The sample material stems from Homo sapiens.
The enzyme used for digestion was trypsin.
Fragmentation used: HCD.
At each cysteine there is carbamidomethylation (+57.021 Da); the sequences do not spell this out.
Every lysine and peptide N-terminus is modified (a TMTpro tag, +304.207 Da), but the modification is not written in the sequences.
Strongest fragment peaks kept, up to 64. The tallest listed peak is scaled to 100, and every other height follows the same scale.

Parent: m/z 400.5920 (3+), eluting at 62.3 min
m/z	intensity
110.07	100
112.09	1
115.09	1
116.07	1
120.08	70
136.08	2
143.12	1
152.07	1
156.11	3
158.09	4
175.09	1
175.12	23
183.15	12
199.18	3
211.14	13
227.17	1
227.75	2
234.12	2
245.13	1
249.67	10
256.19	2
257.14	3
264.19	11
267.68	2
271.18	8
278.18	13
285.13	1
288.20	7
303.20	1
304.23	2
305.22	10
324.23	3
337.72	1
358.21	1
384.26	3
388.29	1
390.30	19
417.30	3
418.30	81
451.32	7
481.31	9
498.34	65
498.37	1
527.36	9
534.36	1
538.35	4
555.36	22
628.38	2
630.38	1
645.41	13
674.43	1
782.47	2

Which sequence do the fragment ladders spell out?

At charge 3+, a precursor m/z of 400.5920 gives a neutral mass of 1198.754 Da.

y series, read from the C-terminus, beginning at water plus a proton (19.018):
y1 175.12: +156.10 = R
y2 288.20: +113.08 = L/I
y4 498.34: +210.14 = a gap that could be L/I + P
y5 645.41: +147.07 = F
y6 782.47: +137.06 = H
MH+ minus the last y ion: 417.29 = L/I with the terminal +304.21

b series, reading in from the N-terminus, initial value a proton (1.007):
b1 418.30: +417.29 = L/I with the terminal +304.21
b2 555.36: +137.06 = H

That gives LHF[210.14 Da]LR; these steps do not settle the rest. Any L could be I.

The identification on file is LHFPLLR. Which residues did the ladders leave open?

210.14 Da is PL, whose residues add up to 210.137.
Total: 1198.751 Da calculated, 1198.754 Da from the precursor.

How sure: very strong, 99%
Peaks accounted for: immonium H = 110.07, immonium R-NH3 = 112.09, immonium F = 120.08, y1-NH3 = 158.09, y1 = 175.12, int. PL-CO = 183.15, int. LL-CO = 199.18, int. PL = 211.14, int. LL = 227.17, int. FP = 245.13, y4(2+) = 249.67, int. HF-CO = 257.14, y2-NH3 = 271.18, b2(2+) = 278.18, int. HF = 285.13, y2 = 288.20, tag ion = 305.22, int. PLL = 324.23, int. FPL = 358.21, y3-NH3 = 384.26, a1 = 390.30, b1 = 418.30, y4-NH3 = 481.31, y4 = 498.34, a2 = 527.36, b2 = 555.36, y5-NH3 = 628.38, y5 = 645.41, a3 = 674.43, y6 = 782.47